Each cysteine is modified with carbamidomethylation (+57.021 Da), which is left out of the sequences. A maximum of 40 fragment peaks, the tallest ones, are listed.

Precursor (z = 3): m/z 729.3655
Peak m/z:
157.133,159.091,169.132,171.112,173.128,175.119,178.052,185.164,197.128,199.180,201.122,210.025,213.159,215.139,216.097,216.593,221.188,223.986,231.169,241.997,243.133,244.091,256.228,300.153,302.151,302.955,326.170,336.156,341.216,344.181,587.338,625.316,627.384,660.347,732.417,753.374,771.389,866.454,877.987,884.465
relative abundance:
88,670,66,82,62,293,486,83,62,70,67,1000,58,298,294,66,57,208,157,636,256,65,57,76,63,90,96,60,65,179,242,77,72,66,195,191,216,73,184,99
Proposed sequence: LETLADQIMGFTYAWSQVI
Match confidence: 90%
Other candidates: none close
Modified residues: none; Formula: C101H152N22O30S; Calculated monoisotopic mass: 2185.0765 Da; Matched intensity: 35%; From protein: NADPH-dependent FMN reductase (Flavine mononucleotide reductase) (ssuE, Q0RE49); Location: 167-185; Residues the ladder does not order: L1-E2, L4-Q7, M9-Q17, V18-I19
Annotation:
159.091: imm W
213.159: y2-H2O
215.139: a2
231.169: y2
243.133: b2
300.153: internal-LAD
302.151: internal-IMG
326.170: b3-H2O
336.156: internal-TYA
341.216: y3-H2O
344.181: b3
625.316: b6-H2O
753.374: b7-H2O
771.389: b7
884.465: b8

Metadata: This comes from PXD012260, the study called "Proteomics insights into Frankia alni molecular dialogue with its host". The origin of the sample is Frankia alni ACN14a. The protease here was trypsin. Tandem mass spectra were obtained on Q Exactive.